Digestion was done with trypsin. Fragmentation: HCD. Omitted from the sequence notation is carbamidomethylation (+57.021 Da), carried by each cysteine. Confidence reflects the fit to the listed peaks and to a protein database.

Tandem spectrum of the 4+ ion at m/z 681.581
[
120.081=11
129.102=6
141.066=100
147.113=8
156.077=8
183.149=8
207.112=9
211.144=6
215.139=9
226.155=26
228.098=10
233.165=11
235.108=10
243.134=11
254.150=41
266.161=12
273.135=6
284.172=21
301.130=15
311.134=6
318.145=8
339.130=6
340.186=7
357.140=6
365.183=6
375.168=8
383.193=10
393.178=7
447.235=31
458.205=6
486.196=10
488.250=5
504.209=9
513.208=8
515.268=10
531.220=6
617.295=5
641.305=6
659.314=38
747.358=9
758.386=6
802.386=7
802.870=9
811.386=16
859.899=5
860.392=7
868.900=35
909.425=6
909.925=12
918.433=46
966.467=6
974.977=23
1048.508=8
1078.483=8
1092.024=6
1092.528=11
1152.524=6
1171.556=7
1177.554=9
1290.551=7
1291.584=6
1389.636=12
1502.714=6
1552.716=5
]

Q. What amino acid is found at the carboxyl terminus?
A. K, that is, lysine.

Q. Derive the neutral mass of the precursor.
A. (m/z − 1.00728) × 4 = 2722.295 Da.

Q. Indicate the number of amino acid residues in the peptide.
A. Length: 23 residues.

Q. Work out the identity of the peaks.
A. 147.113 (y1); 284.172 (y2); 447.235 (y3); 659.314 (y5); 758.386 (y6); 1152.524 (y9); 747.358 (y12++); 811.386 (y13++); 868.900 (y14++); 918.433 (y15++); 974.977 (y16++); 1048.508 (y17++); 1092.024 (y18++); 141.066 (b1); 254.150 (b2); 383.193 (b3); 129.102 (y1-H2O); 266.161 (y2-H2O); 641.305 (y5-H2O); 802.386 (y13-H2O++); 802.870 (y13-NH3++); 859.899 (y14-H2O++); 860.392 (y14-NH3++); 909.425 (y15-H2O++); 909.925 (y15-NH3++); 966.467 (y16-NH3++); 365.183 (b3-H2O); 226.155 (a2); 207.112 (int(SF-CO)); 215.139 (int(LE-CO)); 235.108 (int(SF)); 243.134 (int(LE)); 273.135 (int(YH-CO)); 301.130 (int(YH)); 393.178 (int(GTSF)); 513.208 (int(PDYH)); 120.081 (immonium F); 1092.528 (y18++ iso1)

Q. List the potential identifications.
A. [Carbamyl]-PLEGTSFIVDQANRPHCVPDYHK - 99%

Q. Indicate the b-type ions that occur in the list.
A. b1, b2 and b3.

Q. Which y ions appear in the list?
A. y1, y2, y3, y5, y6, y9, y12, y13, y14, y15, y16, y17 and y18.